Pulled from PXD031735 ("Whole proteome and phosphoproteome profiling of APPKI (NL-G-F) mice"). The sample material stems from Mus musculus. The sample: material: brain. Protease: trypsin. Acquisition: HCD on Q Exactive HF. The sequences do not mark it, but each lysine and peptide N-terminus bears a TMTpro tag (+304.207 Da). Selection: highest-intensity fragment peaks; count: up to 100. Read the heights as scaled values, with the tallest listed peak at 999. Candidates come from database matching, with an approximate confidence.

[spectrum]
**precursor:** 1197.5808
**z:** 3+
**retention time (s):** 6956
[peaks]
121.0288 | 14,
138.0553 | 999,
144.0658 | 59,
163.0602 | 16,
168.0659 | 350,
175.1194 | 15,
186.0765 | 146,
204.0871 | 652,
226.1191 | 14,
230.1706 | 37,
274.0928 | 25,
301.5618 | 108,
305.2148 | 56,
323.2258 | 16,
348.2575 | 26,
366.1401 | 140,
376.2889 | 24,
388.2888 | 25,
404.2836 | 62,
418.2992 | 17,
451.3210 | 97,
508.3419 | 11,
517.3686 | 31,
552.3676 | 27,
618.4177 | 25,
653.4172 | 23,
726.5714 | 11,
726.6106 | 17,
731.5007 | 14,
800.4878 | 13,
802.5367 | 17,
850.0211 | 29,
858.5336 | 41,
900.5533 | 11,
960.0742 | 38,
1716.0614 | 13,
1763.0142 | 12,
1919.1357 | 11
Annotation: 138.0553 HexNAc fragment, 204.0871 HexNAc, 168.0659 HexNAc-2H2O, 186.0765 HexNAc-H2O, 366.1401 HexHexNAc, 451.3210 y1, 404.2836 b1, 144.0658 HexNAc fragment, 305.2148 cleaved tag, 858.5336 Y0++, 960.0742 Y1++, 517.3686 b2, 552.3676 y2, 618.4177 b3, 376.2889 a1, 653.4172 y3, 802.5367 b5, 731.5007 b4, 800.4878 y4, 1716.0614 Y0, 1919.1357 Y1
Likeliest peptide: VLTLANFTTK plus an N-glycan near 1874 Da; its composition is open, taking the precursor as the M+1 isotope peak (90%)